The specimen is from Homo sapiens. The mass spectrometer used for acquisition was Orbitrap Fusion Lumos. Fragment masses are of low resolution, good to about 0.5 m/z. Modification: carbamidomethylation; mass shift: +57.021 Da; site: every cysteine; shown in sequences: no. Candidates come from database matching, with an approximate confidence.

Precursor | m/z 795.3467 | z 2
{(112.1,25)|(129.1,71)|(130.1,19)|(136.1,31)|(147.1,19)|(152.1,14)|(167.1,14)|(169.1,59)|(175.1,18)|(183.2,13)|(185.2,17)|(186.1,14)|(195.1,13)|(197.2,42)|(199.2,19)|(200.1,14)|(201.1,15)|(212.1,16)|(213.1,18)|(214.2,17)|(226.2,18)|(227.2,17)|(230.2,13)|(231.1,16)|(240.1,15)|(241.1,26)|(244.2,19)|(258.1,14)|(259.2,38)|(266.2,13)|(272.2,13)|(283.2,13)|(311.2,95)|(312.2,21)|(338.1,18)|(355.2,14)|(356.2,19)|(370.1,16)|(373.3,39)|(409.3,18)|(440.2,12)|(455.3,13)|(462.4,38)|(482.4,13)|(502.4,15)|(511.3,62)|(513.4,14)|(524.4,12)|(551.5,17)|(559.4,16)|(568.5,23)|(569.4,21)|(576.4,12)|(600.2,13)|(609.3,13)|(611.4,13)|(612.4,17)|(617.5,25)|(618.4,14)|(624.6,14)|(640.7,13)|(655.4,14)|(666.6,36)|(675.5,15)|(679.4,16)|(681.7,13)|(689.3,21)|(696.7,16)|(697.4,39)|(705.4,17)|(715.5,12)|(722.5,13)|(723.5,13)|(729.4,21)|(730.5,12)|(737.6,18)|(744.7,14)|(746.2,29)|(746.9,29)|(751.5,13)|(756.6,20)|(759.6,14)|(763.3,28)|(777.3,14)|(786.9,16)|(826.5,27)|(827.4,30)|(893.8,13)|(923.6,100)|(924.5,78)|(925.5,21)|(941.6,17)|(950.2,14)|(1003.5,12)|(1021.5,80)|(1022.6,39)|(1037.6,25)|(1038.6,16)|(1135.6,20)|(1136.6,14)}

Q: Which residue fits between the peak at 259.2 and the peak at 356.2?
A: The difference is 97.0, which corresponds to proline (P), residue mass 97.1.

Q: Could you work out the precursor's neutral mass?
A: 1588.679 Da, i.e. (m/z − 1.00728) × 2.

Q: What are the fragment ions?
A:
147.1: y1
569.4: y4
259.2: b2
356.2: b3
827.4: b6
1021.5: b8
129.1: y1-H2O
568.5: y5-H3PO4
511.3: y8-H3PO4^2
241.1: b2-H2O
338.1: b3-H2O
1003.5: b8-H2O
231.1: a2
666.6: y5 or y10^2
1022.6: b8+i

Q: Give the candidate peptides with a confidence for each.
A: EEPDY[Phospho]LPPKT[Phospho]IK
ID confidence: 0.95

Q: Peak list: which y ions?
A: y1 and y4.

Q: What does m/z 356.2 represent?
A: Peak at m/z 356.2, assigned b3: the first 3 residues (EEP), charge 1+.